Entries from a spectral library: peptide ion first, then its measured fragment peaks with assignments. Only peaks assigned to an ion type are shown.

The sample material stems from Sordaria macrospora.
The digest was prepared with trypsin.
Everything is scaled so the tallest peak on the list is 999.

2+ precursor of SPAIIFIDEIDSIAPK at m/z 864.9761
120.081 ... 28 [F immonium] | 129.102 ... 39 [y1-H2O] | 141.102 ... 25 [internal PA-CO] | 147.113 ... 48 [y1] | 157.097 ... 100 [a2] | 157.133 ... 37 [internal AI-CO] | 169.097 ... 123 [internal PA] | 185.092 ... 222 [b2]
185.128 ... 39 [internal AI] | 199.181 ... 21 [internal II-CO] | 201.123 ... 21 [internal SI] | 226.155 ... 44 [y2-H2O] | 227.175 ... 15 [internal II] | 228.133 ... 35 [a3] | 233.165 ... 32 [internal IF-CO] | 238.118 ... 88 [b3-H2O]
244.165 ... 227 [y2] | 245.077 ... 12 [internal DE] | 256.129 ... 999 [b3] | 261.159 ... 32 [internal IF] | 282.181 ... 140 [internal PAI] | 298.211 ... 16 [internal AII] | 315.202 ... 171 [y3] | 316.150 ... 11 [internal IDS]
341.218 ... 414 [a4] | 351.203 ... 85 [b4-H2O] | 358.160 ... 46 [internal IDE] | 369.213 ... 602 [b4] | 374.245 ... 13 [internal IIF] | 376.185 ... 11 [internal FID] | 387.186 ... 11 [internal DSIA] | 395.263 ... 42 [internal PAII]
428.286 ... 31 [y4] | 454.303 ... 126 [a5] | 464.286 ... 60 [b5-H2O] | 473.185 ... 36 [internal DEID] | 482.298 ... 240 [b5] | 505.228 ... 49 [internal FIDE] | 515.319 ... 158 [y5] | 611.361 ... 47 [b6-H2O]
629.371 ... 117 [b6] | 630.348 ... 89 [y6] | 743.428 ... 66 [y7] | 872.470 ... 117 [y8] | 969.487 ... 11 [y9-H2O] | 987.499 ... 340 [y9] | 1100.584 ... 435 [y10] | 1247.651 ... 867 [y11]
1360.738 ... 669 [y12] | 1473.814 ... 122 [y13] | 1544.860 ... 61 [y14]
Match probability: 0.99

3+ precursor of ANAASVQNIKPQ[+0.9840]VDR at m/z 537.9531
115.087 ... 42 [internal AA-CO] | 141.066 ... 220 [internal AS-H2O] | 143.082 ... 41 [internal AA] | 158.092 ... 129 [a2] | 159.076 ... 19 [internal AS] | 159.113 ... 119 [internal SV-CO] | 169.060 ... 250 [b2-NH3] | 175.118 ... 256 [y1]
186.087 ... 739 [b2] | 187.107 ... 97 [internal SV] | 200.139 ... 31 [internal VQ-CO] | 212.103 ... 214 [internal AAS-H2O] | 227.103 ... 17 [internal PQ[+0.9840]] | 228.134 ... 88 [internal VQ] | 230.113 ... 105 [internal AAS] | 239.114 ... 16 [b3-H2O]
240.097 ... 121 [b3-NH3] | 242.187 ... 15 [internal IK] | 243.108 ... 84 [internal QN] | 257.124 ... 283 [b3] | 290.145 ... 19 [y2] | 308.157 ... 14 [y5^2+] | 311.134 ... 55 [b4-NH3] | 315.165 ... 59 [internal SVQ]
328.161 ... 19 [b4] | 329.181 ... 19 [internal AASV] | 342.177 ... 44 [internal VQN] | 356.190 ... 40 [internal QNI] | 372.204 ... 21 [y6^2+] | 389.214 ... 80 [y3] | 398.162 ... 11 [b5-NH3] | 429.207 ... 83 [internal SVQN]
500.243 ... 33 [y4-H2O] | 518.257 ... 27 [y4] | 532.282 ... 30 [parent-NH3^3+] | 540.793 ... 120 [y9-H2O^2+] | 541.286 ... 171 [y9-NH3^2+] | 598.284 ... 26 [y5-NH3] | 599.331 ... 110 [y10^2+] | 615.309 ... 999 [y5]
634.341 ... 14 [y11-NH3^2+] | 642.848 ... 429 [y11^2+] | 725.392 ... 25 [y6-H2O] | 726.378 ... 11 [y6-NH3] | 743.404 ... 605 [y6] | 856.489 ... 238 [y7] | 953.501 ... 115 [y8-NH3] | 970.533 ... 487 [y8]
1080.575 ... 19 [y9-H2O] | 1081.565 ... 92 [y9-NH3] | 1098.591 ... 439 [y9] | 1266.671 ... 49 [y11-H2O] | 1337.717 ... 53 [y12-H2O] | 1355.725 ... 504 [y12] | 1408.742 ... 17 [y13-H2O] | 1426.764 ... 360 [y13]
Match probability: 0.99

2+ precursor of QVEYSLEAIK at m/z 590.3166
84.045 ... 179 [E-H2O immonium] | 84.081 ... 131 [K-NH3 immonium] | 86.097 ... 412 [L/I immonium] | 101.071 ... 77 [a1] | 102.055 ... 396 [E immonium] | 129.102 ... 237 [y1-H2O] | 130.086 ... 231 [y1-NH3] | 136.076 ... 736 [Y immonium]
147.113 ... 509 [y1] | 173.129 ... 76 [internal SL-CO] | 183.113 ... 999 [internal SL-H2O] | 200.139 ... 759 [a2] | 201.086 ... 41 [internal EA] | 201.124 ... 93 [internal SL] | 210.124 ... 260 [b2-H2O] | 211.107 ... 312 [b2-NH3]
228.134 ... 192 [b2] | 242.187 ... 27 [y2-H2O] | 243.133 ... 30 [internal LE] | 251.102 ... 40 [internal YS] | 260.197 ... 227 [y2] | 265.119 ... 74 [internal EY-CO] | 293.113 ... 32 [internal EY] | 312.154 ... 46 [internal SLE-H2O]
314.172 ... 105 [internal LEA] | 330.165 ... 82 [internal SLE] | 331.233 ... 376 [y3] | 339.165 ... 151 [b3-H2O] | 340.150 ... 189 [b3-NH3] | 357.178 ... 77 [b3] | 362.133 ... 78 [internal EYS-H2O] | 380.144 ... 31 [internal EYS]
401.203 ... 233 [internal SLEA] | 442.264 ... 36 [y4-H2O] | 460.276 ... 351 [y4] | 493.230 ... 36 [internal EYSL] | 502.230 ... 25 [b4-H2O] | 573.362 ... 266 [y5] | 581.310 ... 605 [parent-H2O^2+] | 660.392 ... 913 [y6]
702.339 ... 121 [b6-H2O] | 823.455 ... 687 [y7] | 831.385 ... 273 [b7-H2O] | 902.427 ... 491 [b8-H2O] | 934.481 ... 211 [y8-H2O] | 952.500 ... 834 [y8] | 1051.558 ... 100 [y9]
Match probability: 0.99

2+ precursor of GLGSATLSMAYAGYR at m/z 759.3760
136.075 ... 12 [Y immonium] | 143.118 ... 174 [a2] | 145.060 ... 19 [internal GS] | 171.113 ... 121 [b2] | 175.120 ... 59 [y1] | 228.134 ... 56 [b3] | 287.173 ... 13 [a4] | 297.155 ... 21 [b4-H2O]
315.166 ... 40 [b4] | 317.143 ... 12 [internal GSAT] | 395.202 ... 70 [y3] | 466.243 ... 101 [y4] | 469.240 ... 80 [b6-H2O] | 582.324 ... 41 [b7-H2O] | 612.279 ... 14 [y5-NH3] | 629.305 ... 151 [y5]
700.343 ... 208 [y6] | 831.380 ... 319 [y7] | 900.413 ... 21 [y8-H2O] | 918.415 ... 999 [y8] | 1031.495 ... 547 [y9] | 1114.540 ... 15 [y10-H2O] | 1132.543 ... 567 [y10] | 1203.583 ... 244 [y11]
1272.591 ... 17 [y12-H2O] | 1290.612 ... 22 [y12] | 1347.635 ... 132 [y13]
Match probability: 0.99

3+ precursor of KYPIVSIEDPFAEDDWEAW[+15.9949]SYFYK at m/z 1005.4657
217.133 ... 118 [internal PF-CO] | 223.107 ... 19 [internal SY-CO] | 245.128 ... 89 [internal PF] | 251.102 ... 22 [internal SY] | 274.118 ... 49 [internal AW[+15.9949]] | 283.143 ... 53 [internal YF-CO] | 292.164 ... 102 [b2] | 310.175 ... 265 [y2]
310.212 ... 160 [internal PIV] | 311.138 ... 37 [internal YF] | 316.164 ... 58 [internal PFA] | 360.153 ... 23 [internal DPF] | 374.208 ... 45 [internal YPI] | 397.243 ... 56 [internal PIVS] | 398.168 ... 50 [internal SYF] | 431.141 ... 47 [internal AEDD]
457.241 ... 298 [y3] | 473.276 ... 46 [internal YPIV] | 502.303 ... 67 [b4] | 560.231 ... 140 [internal PFAED] | 573.374 ... 56 [a5] | 584.342 ... 43 [b5-NH3] | 601.369 ... 215 [b5] | 620.306 ... 215 [y4]
675.257 ... 158 [internal PFAEDD] | 688.398 ... 41 [b6] | 707.338 ... 362 [y5] | 736.379 ... 21 [b13-H2O^2+] | 801.482 ... 116 [b7] | 891.405 ... 999 [y6-H2O] | 909.408 ... 159 [y6] | 930.536 ... 72 [b8]
962.447 ... 48 [y7-H2O] | 980.450 ... 566 [y7] | 1027.550 ... 20 [b9-H2O] | 1028.536 ... 27 [b9-NH3] | 1045.557 ... 628 [b9] | 1109.496 ... 280 [y8] | 1142.606 ... 56 [b10] | 1277.553 ... 273 [y9-H2O]
1289.682 ... 188 [b11] | 1295.575 ... 219 [y9] | 1360.706 ... 101 [b12] | 1410.602 ... 89 [y10] | 1489.752 ... 43 [b13] | 1508.598 ... 20 [y11-NH3] | 1525.619 ... 232 [y11]
Match probability: 0.90